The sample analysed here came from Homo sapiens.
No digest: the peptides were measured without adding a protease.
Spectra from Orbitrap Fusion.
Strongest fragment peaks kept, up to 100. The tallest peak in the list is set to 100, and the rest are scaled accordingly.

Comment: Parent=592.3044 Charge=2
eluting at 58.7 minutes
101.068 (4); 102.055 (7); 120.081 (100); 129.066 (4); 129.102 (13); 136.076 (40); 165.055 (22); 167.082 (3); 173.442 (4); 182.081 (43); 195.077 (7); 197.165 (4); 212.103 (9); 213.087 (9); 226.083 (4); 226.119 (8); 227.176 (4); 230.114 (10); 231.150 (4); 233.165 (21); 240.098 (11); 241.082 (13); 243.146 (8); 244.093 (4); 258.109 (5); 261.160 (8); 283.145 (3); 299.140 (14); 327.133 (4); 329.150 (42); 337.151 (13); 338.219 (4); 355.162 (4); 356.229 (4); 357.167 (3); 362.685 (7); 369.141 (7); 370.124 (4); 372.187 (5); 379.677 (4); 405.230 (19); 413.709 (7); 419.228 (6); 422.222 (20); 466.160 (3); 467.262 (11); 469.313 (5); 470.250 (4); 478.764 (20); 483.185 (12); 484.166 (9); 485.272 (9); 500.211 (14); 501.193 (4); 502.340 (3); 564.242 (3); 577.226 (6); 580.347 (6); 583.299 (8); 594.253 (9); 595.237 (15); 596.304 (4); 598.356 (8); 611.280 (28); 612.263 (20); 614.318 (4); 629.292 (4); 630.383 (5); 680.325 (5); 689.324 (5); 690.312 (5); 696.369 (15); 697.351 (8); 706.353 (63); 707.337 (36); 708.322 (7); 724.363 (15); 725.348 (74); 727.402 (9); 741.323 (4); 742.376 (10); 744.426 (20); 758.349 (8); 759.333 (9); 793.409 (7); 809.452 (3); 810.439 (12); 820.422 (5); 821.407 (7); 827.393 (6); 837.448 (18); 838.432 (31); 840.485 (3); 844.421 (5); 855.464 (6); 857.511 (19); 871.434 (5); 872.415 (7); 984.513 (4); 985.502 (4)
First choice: QEENKILFY, 99%
Formula: C55H82N12O17; Monoisotopic mass: 1182.5921 Da; Precursor error: +1.8 ppm; Explained intensity: 52%; Backbone bonds with an ion: 6 of 8; Source protein: Vacuolar fusion protein CCZ1 homolog (CCZ1, P86791); Species: Homo sapiens; Measured neutral mass: 1182.594 Da
Peak annotations:
* 102.055 = Imm-E
* 120.081 = Imm-F
* 136.076 = Imm-Y
* 182.081 = y1
* 226.083 = internal EN-H2O
* 227.176 = internal IL
* 230.114 = a2
* 233.165 = internal LF-CO
* 240.098 = b2-H2O
* 241.082 = b2-NH3
* 243.146 = internal NK
* 244.093 = internal EN
* 258.109 = b2
* 261.160 = internal LF
* 329.150 = y2
* 356.229 = internal NKI
* 362.685 = b6-H2O++
* 369.141 = b3-H2O
* 370.124 = b3-NH3
* 372.187 = internal ENK
* 419.228 = b7-H2O++
* 469.313 = internal NKIL
* 483.185 = b4-H2O
* 484.166 = b4-NH3
* 485.272 = internal ENKI
* 501.193 = b4
* 502.340 = internal KILF
* 583.299 = prec-H2O++
* 611.280 = b5-H2O
* 612.263 = b5-NH3
* 629.292 = b5
* 724.363 = b6-H2O
* 725.348 = b6-NH3
* 742.376 = b6
* 837.448 = b7-H2O
* 838.432 = b7-NH3
* 855.464 = b7
* 984.513 = b8-H2O
* 985.502 = b8-NH3